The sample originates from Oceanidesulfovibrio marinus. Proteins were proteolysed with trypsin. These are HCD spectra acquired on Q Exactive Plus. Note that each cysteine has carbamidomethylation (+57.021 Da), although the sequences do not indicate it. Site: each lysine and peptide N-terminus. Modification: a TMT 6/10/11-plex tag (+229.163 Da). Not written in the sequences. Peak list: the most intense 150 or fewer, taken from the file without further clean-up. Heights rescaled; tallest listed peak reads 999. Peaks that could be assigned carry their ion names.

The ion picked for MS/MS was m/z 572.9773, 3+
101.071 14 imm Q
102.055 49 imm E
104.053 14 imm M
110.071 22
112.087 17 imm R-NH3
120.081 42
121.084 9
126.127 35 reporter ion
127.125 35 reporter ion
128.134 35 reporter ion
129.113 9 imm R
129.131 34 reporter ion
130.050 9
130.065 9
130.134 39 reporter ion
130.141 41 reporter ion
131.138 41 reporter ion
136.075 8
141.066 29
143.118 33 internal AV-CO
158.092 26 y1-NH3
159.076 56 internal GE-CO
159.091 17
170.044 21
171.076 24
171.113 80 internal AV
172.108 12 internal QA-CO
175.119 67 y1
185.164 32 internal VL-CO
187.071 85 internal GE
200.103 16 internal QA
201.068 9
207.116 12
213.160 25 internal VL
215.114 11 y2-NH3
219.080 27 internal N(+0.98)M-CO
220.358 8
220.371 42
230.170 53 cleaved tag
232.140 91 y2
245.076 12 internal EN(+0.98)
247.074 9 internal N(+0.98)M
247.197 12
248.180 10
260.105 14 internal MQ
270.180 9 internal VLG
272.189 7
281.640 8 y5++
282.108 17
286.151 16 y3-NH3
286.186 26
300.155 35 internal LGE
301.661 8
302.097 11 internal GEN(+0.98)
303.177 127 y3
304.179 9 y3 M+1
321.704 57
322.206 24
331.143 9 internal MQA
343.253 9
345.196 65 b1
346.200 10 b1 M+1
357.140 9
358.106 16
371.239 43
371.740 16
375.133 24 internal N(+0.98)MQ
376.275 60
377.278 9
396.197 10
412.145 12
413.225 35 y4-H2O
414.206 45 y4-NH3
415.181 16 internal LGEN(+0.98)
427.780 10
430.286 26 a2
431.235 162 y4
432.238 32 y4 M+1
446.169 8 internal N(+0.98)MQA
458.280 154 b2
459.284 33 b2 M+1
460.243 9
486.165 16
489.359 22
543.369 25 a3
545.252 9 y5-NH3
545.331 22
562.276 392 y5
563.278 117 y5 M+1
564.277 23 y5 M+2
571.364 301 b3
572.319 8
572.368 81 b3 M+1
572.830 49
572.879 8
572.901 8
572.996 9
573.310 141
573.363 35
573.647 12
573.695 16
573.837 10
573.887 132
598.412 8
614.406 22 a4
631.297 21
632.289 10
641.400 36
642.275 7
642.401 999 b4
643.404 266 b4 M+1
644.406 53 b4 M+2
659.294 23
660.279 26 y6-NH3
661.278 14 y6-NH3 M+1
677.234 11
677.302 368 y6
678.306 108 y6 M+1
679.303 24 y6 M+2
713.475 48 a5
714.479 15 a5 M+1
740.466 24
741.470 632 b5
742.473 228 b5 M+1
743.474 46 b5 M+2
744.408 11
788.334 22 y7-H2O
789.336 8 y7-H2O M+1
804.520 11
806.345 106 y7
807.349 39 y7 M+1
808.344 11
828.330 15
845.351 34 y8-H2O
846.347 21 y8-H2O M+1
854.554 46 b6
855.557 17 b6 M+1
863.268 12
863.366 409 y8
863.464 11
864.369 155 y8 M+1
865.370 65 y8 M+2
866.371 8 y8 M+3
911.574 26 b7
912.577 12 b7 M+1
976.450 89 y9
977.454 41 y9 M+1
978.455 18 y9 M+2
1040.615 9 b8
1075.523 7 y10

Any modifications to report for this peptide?
Yes, specifically deamidation on N9.

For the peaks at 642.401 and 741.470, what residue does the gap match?
The peaks are 99.069 apart, matching valine (V) with residue mass 99.068.

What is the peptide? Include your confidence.
DLIAVLGEN(+0.98)MQAGR
P(correct): 99%
Alternative assignments: none close

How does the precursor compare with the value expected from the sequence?
Calc. m/z 572.9766, error +1.3 ppm.

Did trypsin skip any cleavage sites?
No missed cleavages.